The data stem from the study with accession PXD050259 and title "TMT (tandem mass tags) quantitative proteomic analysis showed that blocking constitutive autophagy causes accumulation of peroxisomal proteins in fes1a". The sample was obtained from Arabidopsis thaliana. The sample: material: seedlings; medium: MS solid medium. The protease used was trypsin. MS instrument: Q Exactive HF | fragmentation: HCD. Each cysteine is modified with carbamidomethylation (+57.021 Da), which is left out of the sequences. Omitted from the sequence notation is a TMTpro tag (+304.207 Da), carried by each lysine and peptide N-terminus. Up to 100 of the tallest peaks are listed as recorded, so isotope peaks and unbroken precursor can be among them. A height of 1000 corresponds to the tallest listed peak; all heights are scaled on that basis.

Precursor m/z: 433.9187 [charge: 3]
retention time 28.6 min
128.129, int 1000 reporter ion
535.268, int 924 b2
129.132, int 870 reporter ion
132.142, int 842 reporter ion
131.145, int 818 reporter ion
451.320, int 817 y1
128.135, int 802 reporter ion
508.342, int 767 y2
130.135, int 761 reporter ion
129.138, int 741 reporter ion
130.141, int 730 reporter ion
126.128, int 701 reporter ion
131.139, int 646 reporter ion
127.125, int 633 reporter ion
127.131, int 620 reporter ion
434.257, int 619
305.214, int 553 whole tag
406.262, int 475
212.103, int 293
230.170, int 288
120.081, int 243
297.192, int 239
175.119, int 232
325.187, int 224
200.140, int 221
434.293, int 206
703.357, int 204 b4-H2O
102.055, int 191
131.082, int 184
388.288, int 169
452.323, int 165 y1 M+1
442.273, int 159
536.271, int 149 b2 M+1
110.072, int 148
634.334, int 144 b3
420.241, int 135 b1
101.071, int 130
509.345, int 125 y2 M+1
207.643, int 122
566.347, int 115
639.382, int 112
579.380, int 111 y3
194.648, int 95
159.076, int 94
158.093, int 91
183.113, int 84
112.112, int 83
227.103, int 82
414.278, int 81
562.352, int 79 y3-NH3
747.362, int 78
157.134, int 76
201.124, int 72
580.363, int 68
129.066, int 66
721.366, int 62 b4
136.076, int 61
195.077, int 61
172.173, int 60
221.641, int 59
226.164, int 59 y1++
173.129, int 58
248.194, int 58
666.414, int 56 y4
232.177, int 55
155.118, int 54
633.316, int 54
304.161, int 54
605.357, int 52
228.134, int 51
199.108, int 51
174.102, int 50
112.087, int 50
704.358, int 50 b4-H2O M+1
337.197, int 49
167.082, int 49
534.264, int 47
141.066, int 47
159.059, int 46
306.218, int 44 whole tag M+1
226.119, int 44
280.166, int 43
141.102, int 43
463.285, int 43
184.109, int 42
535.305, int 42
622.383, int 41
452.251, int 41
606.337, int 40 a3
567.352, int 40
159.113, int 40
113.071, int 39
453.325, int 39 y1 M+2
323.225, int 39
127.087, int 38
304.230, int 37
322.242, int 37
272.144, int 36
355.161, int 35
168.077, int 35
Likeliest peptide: DDVSAGK, confident
PTMs: only the fixed ones; Formula: C43[13C]14H96N10[15N]4O19; Theoretical neutral mass: 1298.7327 Da; Bond coverage: 6 of 6; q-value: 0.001; Order taken from the database: none